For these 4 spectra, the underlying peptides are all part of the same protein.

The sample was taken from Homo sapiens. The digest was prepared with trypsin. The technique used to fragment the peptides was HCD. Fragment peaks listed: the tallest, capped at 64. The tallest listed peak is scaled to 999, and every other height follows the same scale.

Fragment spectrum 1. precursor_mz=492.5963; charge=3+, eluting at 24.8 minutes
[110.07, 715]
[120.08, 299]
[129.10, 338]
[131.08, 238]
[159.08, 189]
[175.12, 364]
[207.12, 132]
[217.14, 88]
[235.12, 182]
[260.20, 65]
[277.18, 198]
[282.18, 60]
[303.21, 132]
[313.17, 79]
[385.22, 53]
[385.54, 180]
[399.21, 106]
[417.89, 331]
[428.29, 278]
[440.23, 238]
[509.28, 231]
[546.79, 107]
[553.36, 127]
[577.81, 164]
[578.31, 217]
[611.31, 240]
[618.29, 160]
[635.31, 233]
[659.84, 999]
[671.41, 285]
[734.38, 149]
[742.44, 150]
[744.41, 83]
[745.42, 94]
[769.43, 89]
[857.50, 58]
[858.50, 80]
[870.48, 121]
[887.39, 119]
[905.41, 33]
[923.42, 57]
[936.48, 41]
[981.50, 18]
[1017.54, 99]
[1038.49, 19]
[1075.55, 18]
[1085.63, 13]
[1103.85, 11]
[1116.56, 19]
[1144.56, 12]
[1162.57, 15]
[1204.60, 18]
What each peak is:
175.12	y1 +R
303.21	y2 +K
553.36	y4 +HI
277.18	y4^2
769.43	y6 +SE
385.22	y6^2
870.48	y7 +T
1017.54	y8 +F
509.28	y8^2
577.81	y9^2 +H
385.54	y9^3
417.89	y10^3 +P
923.42	b8
905.41	b8-H2O
110.07	imm. H
120.08	imm. F
578.31	y9^2 M+1
Proposed sequence: (-17.03)-QLPHFTSEHIKR (high)

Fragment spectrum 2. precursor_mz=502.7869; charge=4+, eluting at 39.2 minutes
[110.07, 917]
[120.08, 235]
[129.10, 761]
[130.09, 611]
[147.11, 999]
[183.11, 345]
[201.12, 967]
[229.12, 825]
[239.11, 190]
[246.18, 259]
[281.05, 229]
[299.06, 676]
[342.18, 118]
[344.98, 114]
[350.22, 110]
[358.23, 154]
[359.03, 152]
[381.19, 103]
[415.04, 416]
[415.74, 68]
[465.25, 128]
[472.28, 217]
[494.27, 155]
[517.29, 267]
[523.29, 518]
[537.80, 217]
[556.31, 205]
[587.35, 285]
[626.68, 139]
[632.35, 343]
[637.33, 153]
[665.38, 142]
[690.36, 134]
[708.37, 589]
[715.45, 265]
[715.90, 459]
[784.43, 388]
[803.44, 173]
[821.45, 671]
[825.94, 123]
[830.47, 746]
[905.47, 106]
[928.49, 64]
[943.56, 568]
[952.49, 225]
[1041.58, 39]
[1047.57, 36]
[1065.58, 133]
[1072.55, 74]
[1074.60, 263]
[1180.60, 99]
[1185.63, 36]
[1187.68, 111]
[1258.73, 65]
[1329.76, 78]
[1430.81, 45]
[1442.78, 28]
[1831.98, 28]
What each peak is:
147.11	y1 +K
246.18	y2 +V
587.35	y5 +NNL
715.45	y6 +K
358.23	y6^2
830.47	y7 +D
415.74	y7^2
943.56	y8 +L
472.28	y8^2
1074.60	y9 +M
537.80	y9^2
1187.68	y10 +L
1258.73	y11 +A
1329.76	y12 +A
665.38	y12^2
1430.81	y13 +T
715.90	y13^2
784.43	y14^2 +H
523.29	y14^3
556.31	y15^3 +V
632.35	y17^3 +DL
229.12	b2 +LD
821.45	b8
1065.58	b10 +LM
129.10	y1-H2O
130.09	y1-NH3
803.44	b8-H2O
1047.57	b10-H2O
201.12	a2
239.11	internal HT
342.18	internal NNL
350.22	internal LVH
381.19	internal HTAA
465.25	internal DLVH
110.07	imm. H
Proposed sequence: LDLVHTAALMLDKNNLVK (high)

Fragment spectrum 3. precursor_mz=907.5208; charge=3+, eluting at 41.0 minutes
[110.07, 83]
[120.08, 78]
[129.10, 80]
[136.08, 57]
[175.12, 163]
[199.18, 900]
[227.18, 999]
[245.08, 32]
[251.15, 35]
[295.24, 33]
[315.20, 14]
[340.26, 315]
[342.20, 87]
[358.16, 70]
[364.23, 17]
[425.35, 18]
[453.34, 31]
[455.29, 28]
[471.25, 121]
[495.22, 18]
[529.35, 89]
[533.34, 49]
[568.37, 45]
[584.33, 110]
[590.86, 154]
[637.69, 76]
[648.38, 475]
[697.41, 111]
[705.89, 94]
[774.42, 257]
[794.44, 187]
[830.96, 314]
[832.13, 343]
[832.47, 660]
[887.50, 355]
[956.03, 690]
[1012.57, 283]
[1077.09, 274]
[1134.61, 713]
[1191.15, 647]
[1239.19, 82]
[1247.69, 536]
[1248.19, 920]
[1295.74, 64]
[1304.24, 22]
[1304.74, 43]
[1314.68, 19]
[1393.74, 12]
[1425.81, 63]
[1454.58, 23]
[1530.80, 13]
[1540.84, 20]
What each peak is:
175.12	y1 +R
529.35	y5
590.86	y11^2
1295.74	y12 +D
648.38	y12^2
705.89	y13^2 +D
774.42	y14^2 +H
830.96	y15^2 +L
887.50	y16^2 +L
956.03	y17^2 +H
1012.57	y18^2 +I
1077.09	y19^2 +E
1134.61	y20^2 +D
1191.15	y21^2 +L
794.44	y21^3
1247.69	y22^2 +I
832.13	y22^3
1304.24	y23^2 +I
227.18	b2 +LI
340.26	b3 +I
453.34	b4 +L
568.37	b5 +D
697.41	b6 +E
1425.81	b12
1540.84	b13 +D
1393.74	y13-NH3
1530.80	y14-NH3
1239.19	y22-NH3^2
199.18	a2
425.35	a4
245.08	internal DE
251.15	internal IH
342.20	internal ILD
358.16	internal LDE
364.23	internal IHL
455.29	internal IILD
471.25	internal ILDE
495.22	internal DEIH
110.07	imm. H
832.47	y22^3 M+1
1248.19	y22^2 M+1
1304.74	y23^2 M+1
Proposed sequence: LIILDEIHLLHDDRGPVLEALVAR (high)

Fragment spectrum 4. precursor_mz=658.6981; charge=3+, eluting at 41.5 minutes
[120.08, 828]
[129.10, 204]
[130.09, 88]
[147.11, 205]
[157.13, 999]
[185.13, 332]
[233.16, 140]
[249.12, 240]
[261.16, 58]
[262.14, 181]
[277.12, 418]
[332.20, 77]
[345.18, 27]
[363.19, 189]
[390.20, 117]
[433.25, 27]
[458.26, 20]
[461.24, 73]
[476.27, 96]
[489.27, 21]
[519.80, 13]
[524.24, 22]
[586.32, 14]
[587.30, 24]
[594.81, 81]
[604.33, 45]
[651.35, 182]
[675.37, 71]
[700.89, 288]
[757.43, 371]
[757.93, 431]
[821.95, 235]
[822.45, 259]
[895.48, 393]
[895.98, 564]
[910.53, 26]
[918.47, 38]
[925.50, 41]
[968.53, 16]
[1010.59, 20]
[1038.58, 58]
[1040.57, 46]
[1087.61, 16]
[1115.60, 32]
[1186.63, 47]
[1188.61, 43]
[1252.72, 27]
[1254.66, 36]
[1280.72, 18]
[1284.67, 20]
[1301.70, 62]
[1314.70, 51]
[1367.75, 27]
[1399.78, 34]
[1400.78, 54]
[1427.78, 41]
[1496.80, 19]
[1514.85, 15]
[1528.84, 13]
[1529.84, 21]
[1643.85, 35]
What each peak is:
147.11	y1 +K
262.14	y2 +D
363.19	y3 +T
476.27	y4 +L
604.33	y5 +Q
675.37	y6 +A
918.47	y8 +GW
1188.61	y10 +NR
594.81	y10^2
1301.70	y11 +L
651.35	y11^2
1400.78	y12 +V
700.89	y12^2
757.43	y13^2 +I
821.95	y14^2 +E
895.48	y15^2 +F
185.13	b2 +AI
332.20	b3 +F
461.24	b4 +E
129.10	y1-H2O
130.09	y1-NH3
345.18	y3-H2O
458.26	y4-H2O
586.32	y5-H2O
587.30	y5-NH3
1284.67	y11-NH3
157.13	a2
433.25	a4
233.16	internal IF-CO
249.12	internal FE-CO
261.16	internal IF
277.12	internal FE
390.20	internal IFE
489.27	internal FEIV
120.08	imm. F
757.93	y13^2 M+1
822.45	y14^2 M+1
895.98	y15^2 M+1
Proposed sequence: AIFEIVLNRGWAQLTDK (high)

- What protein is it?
  U5 small nuclear ribonucleoprotein 200 kDa helicase (SNRNP200, O75643).